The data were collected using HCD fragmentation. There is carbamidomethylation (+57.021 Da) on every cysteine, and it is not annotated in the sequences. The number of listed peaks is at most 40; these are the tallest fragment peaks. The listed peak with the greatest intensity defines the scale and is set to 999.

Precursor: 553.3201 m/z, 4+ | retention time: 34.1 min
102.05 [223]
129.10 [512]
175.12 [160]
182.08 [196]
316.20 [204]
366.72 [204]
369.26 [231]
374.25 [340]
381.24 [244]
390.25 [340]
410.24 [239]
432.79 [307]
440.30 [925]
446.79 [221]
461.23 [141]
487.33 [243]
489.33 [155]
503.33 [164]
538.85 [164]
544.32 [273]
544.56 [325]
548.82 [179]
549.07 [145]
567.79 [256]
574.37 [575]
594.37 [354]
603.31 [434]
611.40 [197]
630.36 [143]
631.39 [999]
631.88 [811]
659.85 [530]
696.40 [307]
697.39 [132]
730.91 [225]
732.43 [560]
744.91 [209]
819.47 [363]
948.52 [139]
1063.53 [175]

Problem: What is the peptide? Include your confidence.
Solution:
1. RIVAPGKGILAADESTGSIAKR	99%

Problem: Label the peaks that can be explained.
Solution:
102.05: imm(E)
175.12: y1
316.20: y6++
366.72: y7++
369.26: b3
374.25: y3
381.24: b8-H2O++
390.25: b8++
410.24: y8++
440.30: b4
446.79: b9++
487.33: y4
503.33: b10++
538.85: b11++
548.82: prec-H2O++++
549.07: prec-H2O++++ 13C
567.79: y11++
574.37: y5
594.37: b6
603.31: y12++
631.39: y6
631.88: b13++
659.85: y13++
696.40: b14++
730.91: b15-H2O++
732.43: y7
744.91: y15++
819.47: y8
1063.53: y10